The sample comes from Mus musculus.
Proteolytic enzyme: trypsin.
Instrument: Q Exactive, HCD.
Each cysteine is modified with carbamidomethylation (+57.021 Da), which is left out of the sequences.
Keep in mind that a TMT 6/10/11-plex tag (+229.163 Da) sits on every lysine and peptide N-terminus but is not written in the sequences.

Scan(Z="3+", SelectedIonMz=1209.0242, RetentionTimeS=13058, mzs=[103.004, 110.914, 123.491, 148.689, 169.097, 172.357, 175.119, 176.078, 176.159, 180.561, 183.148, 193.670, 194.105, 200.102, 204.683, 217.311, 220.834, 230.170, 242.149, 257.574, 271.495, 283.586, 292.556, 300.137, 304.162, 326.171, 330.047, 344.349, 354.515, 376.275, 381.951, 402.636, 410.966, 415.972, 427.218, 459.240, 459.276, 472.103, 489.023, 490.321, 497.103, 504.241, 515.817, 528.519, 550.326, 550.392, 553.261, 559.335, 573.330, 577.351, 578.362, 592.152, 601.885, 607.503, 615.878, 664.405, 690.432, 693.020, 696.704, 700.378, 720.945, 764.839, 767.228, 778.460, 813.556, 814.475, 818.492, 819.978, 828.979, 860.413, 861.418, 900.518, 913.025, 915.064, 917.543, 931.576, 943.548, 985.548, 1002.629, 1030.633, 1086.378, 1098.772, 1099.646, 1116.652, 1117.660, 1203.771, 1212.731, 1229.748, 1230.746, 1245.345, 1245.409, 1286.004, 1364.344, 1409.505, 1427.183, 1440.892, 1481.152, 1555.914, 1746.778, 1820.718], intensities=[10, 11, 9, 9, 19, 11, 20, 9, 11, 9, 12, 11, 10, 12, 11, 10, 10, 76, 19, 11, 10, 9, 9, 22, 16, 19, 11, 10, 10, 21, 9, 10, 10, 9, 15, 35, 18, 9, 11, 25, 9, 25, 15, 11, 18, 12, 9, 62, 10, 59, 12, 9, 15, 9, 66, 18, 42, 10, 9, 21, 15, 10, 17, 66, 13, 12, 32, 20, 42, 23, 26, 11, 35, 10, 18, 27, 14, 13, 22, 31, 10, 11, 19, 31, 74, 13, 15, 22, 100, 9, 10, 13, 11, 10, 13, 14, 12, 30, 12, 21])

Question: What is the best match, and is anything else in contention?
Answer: DKTNISLPLDTPAMLQAQINALQISNK (almost certain)

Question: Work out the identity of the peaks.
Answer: 169.097 = internal-PA | 200.102 = internal-QA | 230.170 = cleaved tag | 242.149 = internal-LQ | 300.137 = internal-PAM | 326.171 = internal-PLD | 376.275 = y1 | 427.218 = internal-PLDT | 459.276 = b4^2+ | 490.321 = y2 | 515.817 = b5^2+ | 550.326 = b6-H2O^2+ | 559.335 = b6^2+ | 577.351 = y3 | 578.362 = y3 isotope | 615.878 = b7^2+ | 664.405 = b8^2+ | 690.432 = y4 | 720.945 = b9^2+ | 778.460 = b10^2+ | 818.492 = y5 | 819.978 = b11-H2O^2+ | 828.979 = b11^2+ | 900.518 = b4-NH3 | 913.025 = b13^2+ | 917.543 = b4 | 931.576 = y6 | 1002.629 = y7 | 1030.633 = b5 | 1099.646 = b6-H2O | 1116.652 = y8 | 1117.660 = b6 | 1212.731 = b7-H2O | 1229.748 = y9 | 1230.746 = b7 | 1440.892 = b9 | 1555.914 = b10

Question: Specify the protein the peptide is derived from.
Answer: Nebulin (Neb, A0A571BF58), residues 4183 to 4209.